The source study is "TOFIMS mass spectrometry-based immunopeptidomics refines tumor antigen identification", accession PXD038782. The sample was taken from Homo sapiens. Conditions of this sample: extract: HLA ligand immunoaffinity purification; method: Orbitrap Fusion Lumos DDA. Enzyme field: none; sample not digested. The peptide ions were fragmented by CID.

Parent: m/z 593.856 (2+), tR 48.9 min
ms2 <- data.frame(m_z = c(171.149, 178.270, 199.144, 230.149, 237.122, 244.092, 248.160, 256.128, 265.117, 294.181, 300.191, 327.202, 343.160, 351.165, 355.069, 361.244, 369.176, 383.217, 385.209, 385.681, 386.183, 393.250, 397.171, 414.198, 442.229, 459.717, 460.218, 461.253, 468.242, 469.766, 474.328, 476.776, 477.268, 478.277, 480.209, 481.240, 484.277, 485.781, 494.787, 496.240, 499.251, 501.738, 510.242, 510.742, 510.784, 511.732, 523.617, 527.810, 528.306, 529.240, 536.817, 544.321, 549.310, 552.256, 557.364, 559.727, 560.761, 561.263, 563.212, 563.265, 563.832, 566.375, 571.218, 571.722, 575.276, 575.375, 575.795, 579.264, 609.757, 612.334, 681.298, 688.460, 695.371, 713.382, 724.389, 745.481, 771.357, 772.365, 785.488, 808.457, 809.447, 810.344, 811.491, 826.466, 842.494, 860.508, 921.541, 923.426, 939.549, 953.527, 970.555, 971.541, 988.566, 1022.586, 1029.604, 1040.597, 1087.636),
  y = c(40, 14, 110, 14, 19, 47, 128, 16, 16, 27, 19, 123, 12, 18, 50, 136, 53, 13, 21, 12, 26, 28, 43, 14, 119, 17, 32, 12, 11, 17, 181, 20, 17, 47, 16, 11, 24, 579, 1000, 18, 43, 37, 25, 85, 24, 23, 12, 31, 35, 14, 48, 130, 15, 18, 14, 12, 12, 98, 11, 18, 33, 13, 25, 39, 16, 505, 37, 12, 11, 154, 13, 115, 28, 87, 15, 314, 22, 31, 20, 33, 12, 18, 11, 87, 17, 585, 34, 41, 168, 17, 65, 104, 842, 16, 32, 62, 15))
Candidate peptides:
  VVQDGITLITK - high
Modifications: none
Cleavages seen: 10 of 10
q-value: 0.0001
Protein's organism: Homo sapiens
Neutral mass: 1185.697 Da
Explained peaks:
ion	m/z
y(9)++	494.79
y(9)+	988.57
y(8)+	860.51
y(9)-H2O++	485.78
y(5)+	575.38
y(7)+	745.48
y(4)+	474.33
b(9)+	939.55
b(6)+	612.33
y(3)+	361.24
y(10)++	544.32
y(2)+	248.16
b(3)+	327.20
b(4)+	442.23
y(6)+	688.46
b(2)+	199.14
y(9)-NH3+	971.54
b(8)+	826.47
b(7)+	713.38
y(9)-H2O+	970.56
b(10)+	1040.60
int. QD	244.09
b(5)+	499.25
a(2)+	171.15
b(9)-H2O+	921.54
b(8)-H2O+	808.46
b(7)-H2O+	695.37
y(8)-H2O+	842.49
b(10)-H2O+	1022.59
y(10)+	1087.64
y(2)-H2O+	230.15
int. QDGI	414.20
y(5)-H2O+	557.36
b(8)-NH3+	809.45
int. VQD	343.16
b(5)-H2O+	481.24